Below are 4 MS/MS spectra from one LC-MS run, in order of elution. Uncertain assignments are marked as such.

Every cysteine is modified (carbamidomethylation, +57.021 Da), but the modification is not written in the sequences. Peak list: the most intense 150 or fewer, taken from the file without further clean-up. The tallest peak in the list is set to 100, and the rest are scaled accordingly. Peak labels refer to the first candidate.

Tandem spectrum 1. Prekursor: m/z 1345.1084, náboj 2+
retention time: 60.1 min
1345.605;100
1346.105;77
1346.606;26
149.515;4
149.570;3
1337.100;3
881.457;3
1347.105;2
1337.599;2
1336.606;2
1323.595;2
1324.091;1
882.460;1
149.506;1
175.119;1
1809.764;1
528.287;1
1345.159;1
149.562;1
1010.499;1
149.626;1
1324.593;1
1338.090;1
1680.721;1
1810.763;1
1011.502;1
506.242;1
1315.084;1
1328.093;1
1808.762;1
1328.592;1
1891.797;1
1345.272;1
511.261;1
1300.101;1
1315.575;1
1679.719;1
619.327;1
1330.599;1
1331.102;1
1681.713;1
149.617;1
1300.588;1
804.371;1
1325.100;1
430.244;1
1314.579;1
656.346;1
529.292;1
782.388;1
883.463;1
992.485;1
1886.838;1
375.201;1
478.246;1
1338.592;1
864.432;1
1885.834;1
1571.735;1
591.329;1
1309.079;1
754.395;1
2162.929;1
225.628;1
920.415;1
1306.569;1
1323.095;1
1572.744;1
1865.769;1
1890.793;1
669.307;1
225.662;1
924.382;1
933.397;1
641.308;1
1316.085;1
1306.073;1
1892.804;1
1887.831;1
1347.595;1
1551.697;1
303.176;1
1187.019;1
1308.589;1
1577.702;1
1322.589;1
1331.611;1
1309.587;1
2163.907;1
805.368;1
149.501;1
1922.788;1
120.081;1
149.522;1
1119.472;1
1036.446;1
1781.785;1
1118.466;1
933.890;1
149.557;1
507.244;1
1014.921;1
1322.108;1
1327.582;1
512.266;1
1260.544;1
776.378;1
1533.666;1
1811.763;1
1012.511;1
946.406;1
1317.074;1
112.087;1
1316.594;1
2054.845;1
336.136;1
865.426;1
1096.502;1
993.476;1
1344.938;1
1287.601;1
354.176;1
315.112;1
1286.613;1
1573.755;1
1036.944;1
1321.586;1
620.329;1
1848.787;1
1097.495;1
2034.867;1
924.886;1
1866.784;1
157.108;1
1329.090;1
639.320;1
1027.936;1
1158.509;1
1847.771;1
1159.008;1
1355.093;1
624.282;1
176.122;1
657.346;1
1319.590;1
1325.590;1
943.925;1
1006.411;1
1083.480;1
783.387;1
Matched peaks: none
Ranking: not identified
Measured neutral mass: 2688.202 Da

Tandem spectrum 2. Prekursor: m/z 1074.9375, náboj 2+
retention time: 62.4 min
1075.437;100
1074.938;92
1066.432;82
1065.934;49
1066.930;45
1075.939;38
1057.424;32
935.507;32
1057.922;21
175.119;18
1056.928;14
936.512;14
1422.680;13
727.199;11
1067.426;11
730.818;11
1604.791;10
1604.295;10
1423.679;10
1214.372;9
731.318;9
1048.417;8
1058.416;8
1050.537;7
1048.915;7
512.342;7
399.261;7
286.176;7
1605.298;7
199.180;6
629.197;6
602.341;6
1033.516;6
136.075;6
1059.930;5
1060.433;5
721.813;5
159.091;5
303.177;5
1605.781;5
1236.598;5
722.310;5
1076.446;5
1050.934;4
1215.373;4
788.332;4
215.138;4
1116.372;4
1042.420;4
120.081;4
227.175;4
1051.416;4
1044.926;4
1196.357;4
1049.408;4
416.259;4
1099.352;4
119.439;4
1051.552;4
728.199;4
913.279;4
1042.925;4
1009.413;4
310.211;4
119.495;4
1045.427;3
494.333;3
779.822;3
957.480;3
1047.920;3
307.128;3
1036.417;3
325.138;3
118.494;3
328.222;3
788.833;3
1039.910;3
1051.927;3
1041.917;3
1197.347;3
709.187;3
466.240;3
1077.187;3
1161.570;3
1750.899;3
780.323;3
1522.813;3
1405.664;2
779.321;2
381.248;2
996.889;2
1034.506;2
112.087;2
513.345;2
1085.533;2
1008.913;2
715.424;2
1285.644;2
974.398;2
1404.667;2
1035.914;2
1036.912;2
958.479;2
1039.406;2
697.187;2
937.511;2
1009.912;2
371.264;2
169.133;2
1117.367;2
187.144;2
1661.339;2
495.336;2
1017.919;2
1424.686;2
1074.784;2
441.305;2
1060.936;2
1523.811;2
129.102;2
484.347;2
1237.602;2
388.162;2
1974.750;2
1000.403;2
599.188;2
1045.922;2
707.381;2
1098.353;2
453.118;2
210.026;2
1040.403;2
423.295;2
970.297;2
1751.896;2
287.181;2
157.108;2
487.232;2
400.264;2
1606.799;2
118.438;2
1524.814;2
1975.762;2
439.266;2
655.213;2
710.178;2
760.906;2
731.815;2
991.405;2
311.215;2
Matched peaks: y1 = 175.119 | y2 = 303.177 | y3 = 416.259 | y4 = 602.341 | y5 = 715.424 | y7 = 935.507 | y8 = 1050.537 | y10 = 1236.598 | y11 = 1422.680 | y15 2+ = 974.398 | y16 2+ = 1017.919 | b3 = 388.162 | b6 = 727.199 | b7 = 913.279 | b8 = 970.297 | b9 = 1099.352 | b10 = 1214.372 | b16 = 1974.750 | y1-H2O = 157.108 | y8-NH3 = 1033.516 | y9-H2O = 1161.570 | y11-H2O = 1404.667 | y11-NH3 = 1405.664 | y16-H2O 2+ = 1008.913 | y16-NH3 2+ = 1009.413 | b6-H2O = 709.187 | b6-NH3 = 710.178 | b10-H2O = 1196.357 | prec-H2O 2+ = 1065.934 | prec-NH3 2+ = 1066.432 | prec 2+ = 1074.938 | imm(R-NH3) = 112.087 | imm(Y) = 136.075 | imm(W) = 159.091 | b6 iso1 = 728.199 | y7 iso1 = 936.512 | y7 iso2 = 937.511 | y16-NH3 2+ iso1 = 1009.912 | prec-NH3 2+ iso1 = 1066.930 | prec-NH3 2+ iso2 = 1067.426 | prec 2+ iso1 = 1075.437 | prec 2+ iso2 = 1075.939 | prec 2+ iso3 = 1076.446 | b10 iso1 = 1215.373 | y10 iso1 = 1237.602 | y11 iso1 = 1423.679 | y11 iso2 = 1424.686 | b16 iso1 = 1975.762
Ranking:
* NSWGEDWGEDGYIWIQR with a calcium ion in place of two protons (+37.947 Da) (unlocalised) [high, 90%]
Measured neutral mass: 2147.860 Da

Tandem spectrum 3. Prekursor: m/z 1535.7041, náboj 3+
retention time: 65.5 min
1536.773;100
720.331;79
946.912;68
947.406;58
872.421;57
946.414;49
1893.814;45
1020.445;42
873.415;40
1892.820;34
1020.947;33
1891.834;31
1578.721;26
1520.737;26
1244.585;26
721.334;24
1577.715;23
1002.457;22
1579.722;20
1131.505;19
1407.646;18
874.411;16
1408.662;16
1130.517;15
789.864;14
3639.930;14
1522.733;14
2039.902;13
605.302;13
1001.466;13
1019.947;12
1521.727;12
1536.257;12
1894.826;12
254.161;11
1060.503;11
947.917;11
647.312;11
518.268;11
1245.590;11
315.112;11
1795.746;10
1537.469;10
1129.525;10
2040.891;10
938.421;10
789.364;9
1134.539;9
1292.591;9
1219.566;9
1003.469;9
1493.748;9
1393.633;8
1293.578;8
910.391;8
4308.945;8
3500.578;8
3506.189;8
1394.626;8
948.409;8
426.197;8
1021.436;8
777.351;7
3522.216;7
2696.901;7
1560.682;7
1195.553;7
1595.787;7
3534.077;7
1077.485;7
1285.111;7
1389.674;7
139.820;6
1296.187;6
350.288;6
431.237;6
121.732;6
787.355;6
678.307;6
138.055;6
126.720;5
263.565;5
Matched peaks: y3 = 431.237 | y4 = 518.268 | y5 = 647.312 | y7 = 872.421 | y8 = 1001.466 | y9 = 1129.525 | y10 = 1292.591 | y11 = 1393.633 | y13 = 1577.715 | y13 2+ = 789.364 | y16 = 1891.834 | y16 2+ = 946.414 | y17 2+ = 1019.947 | b2 = 254.161 | b5 = 605.302 | b6 = 720.331 | b7 = 777.351 | b9 = 1002.457 | b10 = 1131.505 | b11 = 1244.585 | b12 = 1407.646 | b13 = 1520.737 | y13-NH3 = 1560.682 | internal PGC = 315.112 | b6 iso1 = 721.334 | y13 2+ iso1 = 789.864 | y16 2+ iso1 = 946.912 | y16 2+ iso2 = 947.406 | b9 iso1 = 1003.469 | b11 iso1 = 1245.590 | y11 iso1 = 1394.626 | y13 iso1 = 1578.721 | y13 iso2 = 1579.722
Ranking:
* RPSYTN[+0.9840]GPQEIYIQQGN[+0.9840]GIFGMIFPGCPSTYQEPQESQQR [high, 85%]
* RPSYTN[+0.9840]GPQEIYIQQ[+0.9840]GNGIFGMIFPGCPSTYQEPQESQQR [very low, 5%]
* RPSYTN[+0.9840]GPQEIYIQ[+0.9840]QGNGIFGMIFPGCPSTYQEPQESQQR [very low, 5%]
Mass error: -2.3 ppm
Measured neutral mass: 4604.090 Da

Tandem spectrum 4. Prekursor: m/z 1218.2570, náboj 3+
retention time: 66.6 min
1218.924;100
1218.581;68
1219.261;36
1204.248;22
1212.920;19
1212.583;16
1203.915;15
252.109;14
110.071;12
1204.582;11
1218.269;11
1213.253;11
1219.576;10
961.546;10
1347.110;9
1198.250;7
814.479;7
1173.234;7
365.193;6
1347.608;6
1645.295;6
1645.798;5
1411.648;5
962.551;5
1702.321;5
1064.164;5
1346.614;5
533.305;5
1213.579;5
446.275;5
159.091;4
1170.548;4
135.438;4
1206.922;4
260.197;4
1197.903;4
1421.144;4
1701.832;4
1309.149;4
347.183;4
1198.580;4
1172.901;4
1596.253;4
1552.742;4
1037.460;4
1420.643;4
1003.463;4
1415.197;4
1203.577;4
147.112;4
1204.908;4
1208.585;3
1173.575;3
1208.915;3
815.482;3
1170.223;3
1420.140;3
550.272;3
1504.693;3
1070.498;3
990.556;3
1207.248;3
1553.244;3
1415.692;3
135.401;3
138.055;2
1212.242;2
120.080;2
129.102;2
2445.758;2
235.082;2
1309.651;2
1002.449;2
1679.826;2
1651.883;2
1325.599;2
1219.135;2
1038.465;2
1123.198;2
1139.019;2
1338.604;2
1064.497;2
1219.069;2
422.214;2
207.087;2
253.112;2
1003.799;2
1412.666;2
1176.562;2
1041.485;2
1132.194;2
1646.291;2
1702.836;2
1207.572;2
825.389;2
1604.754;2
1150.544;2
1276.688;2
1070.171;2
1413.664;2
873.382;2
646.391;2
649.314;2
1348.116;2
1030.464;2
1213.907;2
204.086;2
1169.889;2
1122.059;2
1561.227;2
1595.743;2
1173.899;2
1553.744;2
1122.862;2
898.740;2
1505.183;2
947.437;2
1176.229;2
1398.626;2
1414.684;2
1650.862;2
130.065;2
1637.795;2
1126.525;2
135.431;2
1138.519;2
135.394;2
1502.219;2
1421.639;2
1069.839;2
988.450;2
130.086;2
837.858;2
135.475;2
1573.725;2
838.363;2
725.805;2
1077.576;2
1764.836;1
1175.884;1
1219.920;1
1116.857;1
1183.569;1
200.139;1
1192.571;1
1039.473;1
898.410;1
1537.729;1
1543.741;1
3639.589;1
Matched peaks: none
Ranking: unidentified
Measured neutral mass: 3651.749 Da

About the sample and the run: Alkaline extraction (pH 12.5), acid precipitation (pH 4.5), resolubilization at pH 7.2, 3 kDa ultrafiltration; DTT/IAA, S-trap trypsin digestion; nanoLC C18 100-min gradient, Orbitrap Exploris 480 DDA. Sample conditions: organism: Glycine max; material: soybean protein isolate; extract: alkaline extraction, acid precipitation, soluble at pH 7.2, ultrafiltration 3 kDa. Proteins were digested with trypsin. Data were collected with HCD fragmentation on Orbitrap Exploris 480.